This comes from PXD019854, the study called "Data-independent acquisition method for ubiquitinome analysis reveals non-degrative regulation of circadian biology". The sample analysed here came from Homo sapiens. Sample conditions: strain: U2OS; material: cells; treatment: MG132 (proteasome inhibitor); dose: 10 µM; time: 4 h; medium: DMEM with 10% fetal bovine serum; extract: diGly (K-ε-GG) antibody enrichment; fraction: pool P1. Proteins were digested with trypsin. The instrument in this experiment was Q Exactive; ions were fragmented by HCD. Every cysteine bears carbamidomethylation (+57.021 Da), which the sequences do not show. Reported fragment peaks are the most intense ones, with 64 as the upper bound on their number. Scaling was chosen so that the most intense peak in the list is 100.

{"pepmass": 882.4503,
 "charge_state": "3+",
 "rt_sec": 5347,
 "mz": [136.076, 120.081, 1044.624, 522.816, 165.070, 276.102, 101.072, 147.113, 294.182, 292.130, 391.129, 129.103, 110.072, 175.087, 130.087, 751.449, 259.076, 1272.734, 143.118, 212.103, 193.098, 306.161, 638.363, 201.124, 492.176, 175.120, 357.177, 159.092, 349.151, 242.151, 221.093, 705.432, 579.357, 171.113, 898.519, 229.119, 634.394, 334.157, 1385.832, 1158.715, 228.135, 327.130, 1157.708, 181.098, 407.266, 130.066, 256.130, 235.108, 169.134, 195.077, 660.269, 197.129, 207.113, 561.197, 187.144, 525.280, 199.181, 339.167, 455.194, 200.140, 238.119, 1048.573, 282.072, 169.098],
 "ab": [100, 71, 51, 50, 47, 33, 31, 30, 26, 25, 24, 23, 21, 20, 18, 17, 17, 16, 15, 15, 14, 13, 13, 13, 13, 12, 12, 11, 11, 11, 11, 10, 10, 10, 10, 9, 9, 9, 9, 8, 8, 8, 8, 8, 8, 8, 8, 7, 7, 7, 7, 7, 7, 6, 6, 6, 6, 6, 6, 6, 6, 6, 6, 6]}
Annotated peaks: 136.076 Imm-Y, 120.081 Imm-F, 1044.624 y(8)+, 522.816 y(8)++, 276.102 b(2)+, 101.072 Imm-Q, 147.113 y(1)+, 294.182 y(2)+, 292.130 YQ internal, 391.129 b(3)+, 129.103 y(1)-H2O+, 130.087 y(1)-NH3+, 751.449 PK[+114.0429]ANLL internal, 259.076 b(2)-NH3+, 1272.734 y(10)+, 212.103 b(2)-CH4SO+, 193.098 GY-CO internal, 638.363 PK[+114.0429]ANL internal, 201.124 LD-CO internal, 492.176 b(4)+, 357.177 QLD internal, 349.151 GYQ internal, 242.151 QL internal, 221.093 GY internal, 705.432 y(6)+, 579.357 y(9)++, 229.119 LD internal, 634.394 y(5)+, 1158.715 y(9)+ 13C, 228.135 NL internal, 327.130 b(3)-CH4SO+, 1157.708 y(9)+, 407.266 y(3)+, 235.108 SF internal, 660.269 b(6)-H2O+, 207.113 SF-CO internal, 561.197 b(5)-H2O+, 525.280 PK[+114.0429]AN internal, 455.194 SFGY internal, 200.140 NL-CO internal
Best hit: M[+15.9949]QDTSVSFGYQLDLPK[+114.0429]ANLLFK
Probability: 0.99
Other candidates: none found
PTMs: oxidation on M1 and a diglycine remnant of ubiquitin on K16 | Formula: C119H185N29O37S | Intensity explained: 75% | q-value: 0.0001 | Taxon: Homo sapiens | Neutral mass: 2644.329 Da